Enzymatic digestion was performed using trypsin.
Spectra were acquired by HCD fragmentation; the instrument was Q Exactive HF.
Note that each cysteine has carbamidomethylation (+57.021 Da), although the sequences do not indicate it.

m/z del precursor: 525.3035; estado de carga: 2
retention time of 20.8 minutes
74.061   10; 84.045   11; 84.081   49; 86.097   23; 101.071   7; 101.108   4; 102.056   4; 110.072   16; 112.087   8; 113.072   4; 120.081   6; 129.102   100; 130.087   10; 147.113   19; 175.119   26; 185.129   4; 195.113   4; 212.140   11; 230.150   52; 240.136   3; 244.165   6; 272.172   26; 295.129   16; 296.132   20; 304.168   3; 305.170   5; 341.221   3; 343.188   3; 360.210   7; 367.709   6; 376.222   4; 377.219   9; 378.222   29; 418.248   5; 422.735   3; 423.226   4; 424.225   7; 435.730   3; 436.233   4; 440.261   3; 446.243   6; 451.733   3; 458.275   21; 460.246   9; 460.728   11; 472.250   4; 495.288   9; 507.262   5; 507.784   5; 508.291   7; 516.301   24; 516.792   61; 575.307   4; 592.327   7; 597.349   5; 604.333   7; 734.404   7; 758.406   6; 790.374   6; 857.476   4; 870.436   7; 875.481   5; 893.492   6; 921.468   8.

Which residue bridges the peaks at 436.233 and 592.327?
Gap of 156.094 observed, consistent with residue mass 156.101 for arginine (R).

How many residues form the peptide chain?
9 residues.

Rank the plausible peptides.
1. LGQHRPVSR (0.90)

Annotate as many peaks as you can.
m/z 516.792: precursor-NH3++
m/z 175.119: y(1)+
m/z 516.301: precursor-H2O++
m/z 86.097: imm L/I
m/z 458.275: y(4)+
m/z 110.072: imm H
m/z 84.045: imm Q-NH3
m/z 460.246: y(8)-NH3++
m/z 112.087: imm R-NH3
m/z 592.327: b(5)+
m/z 101.071: imm Q
m/z 734.404: y(6)-NH3+
m/z 367.709: y(6)-NH3++
m/z 875.481: b(8)+
m/z 597.349: y(5)-NH3+
m/z 857.476: b(8)-H2O+
m/z 436.233: b(4)+
m/z 575.307: b(5)-NH3+
m/z 376.222: y(6)++
m/z 440.261: y(4)-H2O+

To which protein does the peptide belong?
Mediator of RNA polymerase II transcription subunit 13 (MED13, Q9UHV7), residues 1401 to 1409.

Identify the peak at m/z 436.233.
m/z 436.233 is due to b(4)+, that is, the first 4 residues (LGQH), charge 1+.

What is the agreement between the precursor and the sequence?
The calculated value is m/z 525.3018, and the resulting error is +3.3 ppm.

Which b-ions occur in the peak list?
b4, b5 and b8.